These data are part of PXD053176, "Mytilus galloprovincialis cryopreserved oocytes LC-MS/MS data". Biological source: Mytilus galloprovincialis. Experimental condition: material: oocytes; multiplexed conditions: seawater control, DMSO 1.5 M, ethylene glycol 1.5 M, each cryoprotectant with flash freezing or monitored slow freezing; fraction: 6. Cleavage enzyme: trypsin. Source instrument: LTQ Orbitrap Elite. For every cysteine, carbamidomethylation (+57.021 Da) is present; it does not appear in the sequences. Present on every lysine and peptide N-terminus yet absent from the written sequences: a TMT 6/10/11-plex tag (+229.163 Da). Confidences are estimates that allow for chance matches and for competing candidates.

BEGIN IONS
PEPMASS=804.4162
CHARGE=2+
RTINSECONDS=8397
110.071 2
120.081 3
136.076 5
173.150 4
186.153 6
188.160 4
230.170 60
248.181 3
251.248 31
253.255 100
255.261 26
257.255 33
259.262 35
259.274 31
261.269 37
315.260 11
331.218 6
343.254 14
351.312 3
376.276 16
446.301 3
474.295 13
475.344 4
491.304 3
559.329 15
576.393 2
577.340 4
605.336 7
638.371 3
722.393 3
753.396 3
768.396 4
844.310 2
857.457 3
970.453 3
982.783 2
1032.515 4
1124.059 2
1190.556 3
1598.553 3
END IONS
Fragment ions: 376.276: y(1) +K, 491.304: y(2) +D, 638.371: y(3) +F, 753.396: y(4) +D, 343.254: b(1) +L, 474.295: b(2) +M, 605.336: b(3) +M, 768.396: b(4) +Y, 970.453: b(6) +SD, 315.260: a(1), 446.301: a(2), 577.340: a(3), 120.081: Imm-F, 136.076: Imm-Y, 230.170: whole tag
Assignment: LMMYSDFDK, 0.99
Modified residues: only the fixed ones
Calculated monoisotopic mass: 1606.8141 Da
Matched intensity: 30%
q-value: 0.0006
Residues whose order the peaks leave open: none